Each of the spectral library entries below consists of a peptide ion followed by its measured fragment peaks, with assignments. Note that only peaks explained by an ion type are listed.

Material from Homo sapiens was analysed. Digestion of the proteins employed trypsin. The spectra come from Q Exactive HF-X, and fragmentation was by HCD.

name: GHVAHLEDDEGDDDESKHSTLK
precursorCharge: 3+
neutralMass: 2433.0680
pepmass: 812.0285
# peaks
    1120.504 : 23 y20++
    1070.968 : 36 y19++
    1035.450 : 40 y18++
    1026.448 : 11 y18-H2O++
    974.440 : 16 b9+
    966.927 : 21 y17++
    845.852 : 13 y15++
    806.361 : 39 p-NH3+++
    806.019 : 23 p-H2O+++
    788.342 : 18 y14++
    730.828 : 12 y13++
    666.306 : 44 y12++
    615.338 : 17 b6+
    585.335 : 31 y5+
    580.280 : 14 y10++
    502.252 : 17 b5+
    448.277 : 18 y4+
    365.193 : 31 b4+
    294.155 : 74 b3+
    209.103 : 12 int AH
    195.088 : 100 b2+
    167.093 : 22 a2+
Posterior probability: 99%

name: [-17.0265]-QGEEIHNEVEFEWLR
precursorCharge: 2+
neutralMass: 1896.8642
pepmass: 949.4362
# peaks
    1425.589 : 11 b12+ isotope
    1424.581 : 11 b12+
    1358.640 : 56 y10+
    1221.585 : 100 y9+
    1148.475 : 13 b10+
    1107.542 : 33 y8+
    1019.443 : 16 b9+
    978.498 : 34 y7+
    940.924 : 52 p-NH3++
    940.436 : 18 p-H2O++
    920.365 : 27 b8+
    879.431 : 37 y6+
    791.332 : 22 b7+
    750.391 : 31 y5+
    736.868 : 16 y11++ isotope
    736.373 : 14 y11++
    679.826 : 86 y10++
    677.286 : 59 b6+
    649.292 : 20 a6+
    603.326 : 16 y4+
    474.281 : 26 y3+
    427.145 : 54 b4+
    409.135 : 15 b4-H2O+
    298.103 : 20 b3+
    288.202 : 11 y2+
    259.092 : 12 int EE
    252.108 : 12 int HN
    241.081 : 14 int EE-H2O
    175.119 : 39 y1+
    159.091 : 18 imm. W
Posterior probability: 99%

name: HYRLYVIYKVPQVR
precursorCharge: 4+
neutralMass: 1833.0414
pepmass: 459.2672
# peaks
    1108.590 : 9 b8+
    945.528 : 18 b7+
    917.537 : 5 a7+
    832.442 : 14 b6+
    598.368 : 7 y5+
    554.800 : 9 b8++
    499.298 : 100 y4+
    482.269 : 5 y4-NH3+
    473.267 : 19 b7++
    445.924 : 22 b10+++
    416.727 : 14 b6++
    402.245 : 11 y3+
    367.193 : 4 b5++
    292.164 : 12 int YK
    274.185 : 7 y2+
    250.152 : 49 y4++
    241.639 : 5 y4-NH3++
    229.118 : 36 b3++
    226.118 : 7 int PQ
    175.119 : 16 y1+
    136.075 : 41 imm. Y
Posterior probability: 99%

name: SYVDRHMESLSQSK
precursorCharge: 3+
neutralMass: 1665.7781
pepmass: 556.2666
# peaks
    790.373 : 5 y13++
    778.397 : 10 y7+
    758.356 : 12 b6+
    708.847 : 52 y12++
    699.837 : 5 y12-H2O++
    659.315 : 17 y11++
    653.302 : 3 b11++
    649.352 : 12 y6+
    644.290 : 5 b11-H2O++
    621.296 : 5 b5+
    601.801 : 9 y10++
    562.317 : 3 y5+
    553.239 : 7 b9++
    550.264 : 4 p-H2O+++
    544.234 : 3 b9-H2O++
    527.253 : 8 y13+++
    509.723 : 8 b8++
    472.899 : 5 y12+++
    449.238 : 8 y4+
    445.200 : 4 b7++
    379.682 : 8 b6++
    362.201 : 3 y3+
    251.103 : 23 b2+
    234.144 : 16 y2+
    223.107 : 100 a2+
    216.133 : 5 y2-H2O+
    216.098 : 3 int SQ
    147.113 : 15 y1+
    136.076 : 15 imm. Y
    130.086 : 11 y1-NH3+
    129.102 : 25 y1-H2O+
Posterior probability: 99%